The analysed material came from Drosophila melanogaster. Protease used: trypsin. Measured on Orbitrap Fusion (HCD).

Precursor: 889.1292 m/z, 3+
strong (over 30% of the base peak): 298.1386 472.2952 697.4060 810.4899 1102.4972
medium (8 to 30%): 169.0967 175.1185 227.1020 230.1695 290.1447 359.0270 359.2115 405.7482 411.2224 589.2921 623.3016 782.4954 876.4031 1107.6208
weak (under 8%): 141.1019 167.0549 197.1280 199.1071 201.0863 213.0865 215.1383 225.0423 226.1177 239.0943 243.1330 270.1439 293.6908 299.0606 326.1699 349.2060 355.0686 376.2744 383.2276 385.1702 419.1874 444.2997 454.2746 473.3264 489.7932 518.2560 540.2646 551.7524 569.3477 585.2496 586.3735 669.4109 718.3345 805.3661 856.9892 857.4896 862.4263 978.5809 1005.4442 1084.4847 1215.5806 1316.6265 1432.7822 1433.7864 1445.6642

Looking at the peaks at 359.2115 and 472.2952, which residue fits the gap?
It works out to 113.0837, which fits leucine or isoleucine (L/I) (residue mass 113.0841).

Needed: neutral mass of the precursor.
From (m/z − 1.00728) × 3 we get 2664.366 Da.

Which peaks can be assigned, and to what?
y_1 (175.1185) | y_2 (290.1447) | y_3 (419.1874) | y_4 (518.2560) | y_5 (589.2921) | y_6 (718.3345) | y_7 (805.3661) | y_8 (876.4031) | y_9 (1005.4442) | y_10 (1102.4972) | y_10++ (551.7524) | y_11 (1215.5806) | y_12 (1316.6265) | y_13 (1445.6642) | b_1 (359.2115) | b_2 (472.2952) | b_3 (569.3477) | b_4 (697.4060) | b_5 (810.4899) | b_7 (978.5809) | b_8 (1107.6208) | y_10-H2O (1084.4847) | b_11-H2O (1432.7822) | a_2 (444.2997) | a_4 (669.4109) | a_5 (782.4954) | int PA-CO (141.1019) | int PA (169.0967) | int TI-H2O (197.1280) | int PE-CO (199.1071) | int AE (201.0863) | int TI (215.1383) | int PQ (226.1177) | int PE (227.1020) | int EL (243.1330) | int PAE (298.1386) | int PEAS (385.1702) | int LPAE (411.2224) | int PAELE (540.2646) | int PEASEA (585.2496) | whole tag (230.1695) | b_11-H2O 13C (1433.7864)

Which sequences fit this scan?
* [TMT6plex]-ELPQLPAELETIPEASEAVEDR 0.99